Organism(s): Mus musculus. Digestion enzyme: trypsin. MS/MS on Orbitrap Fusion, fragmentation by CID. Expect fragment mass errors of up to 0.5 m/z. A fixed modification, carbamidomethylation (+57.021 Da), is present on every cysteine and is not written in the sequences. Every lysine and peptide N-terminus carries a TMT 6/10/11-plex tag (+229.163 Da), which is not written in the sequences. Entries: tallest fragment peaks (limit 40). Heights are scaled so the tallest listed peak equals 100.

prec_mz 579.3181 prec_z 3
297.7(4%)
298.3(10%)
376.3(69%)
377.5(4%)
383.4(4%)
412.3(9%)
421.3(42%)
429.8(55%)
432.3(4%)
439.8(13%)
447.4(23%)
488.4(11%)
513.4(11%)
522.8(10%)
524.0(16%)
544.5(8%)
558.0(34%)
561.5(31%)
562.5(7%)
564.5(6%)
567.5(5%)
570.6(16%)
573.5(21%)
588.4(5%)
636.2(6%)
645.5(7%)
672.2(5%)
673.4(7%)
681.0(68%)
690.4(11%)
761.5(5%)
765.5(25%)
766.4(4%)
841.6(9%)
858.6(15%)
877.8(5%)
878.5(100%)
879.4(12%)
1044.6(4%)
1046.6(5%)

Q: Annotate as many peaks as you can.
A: y1+ +K at 376.3; y2+ +A at 447.4; y3+ +N at 561.5; y4+ +E at 690.4; y5+ +A at 761.5; y6+ +P at 858.6; y6++ at 429.8; b4+ at 765.5; b5+ +L at 878.5; b5++ at 439.8; b6++ +P at 488.4; b7+ +A at 1046.6; b7++ at 524.0; b8++ +E at 588.4; b9++ +N at 645.5; b10++ +A at 681.0; y3-NH3+ at 544.5; precursor-H2O+++ at 573.5; y1+ isotope at 377.5; y3+ isotope at 562.5; b4+ isotope at 766.4; b5+ isotope at 879.4

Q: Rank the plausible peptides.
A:
#1 CVFELPAENAK | very strong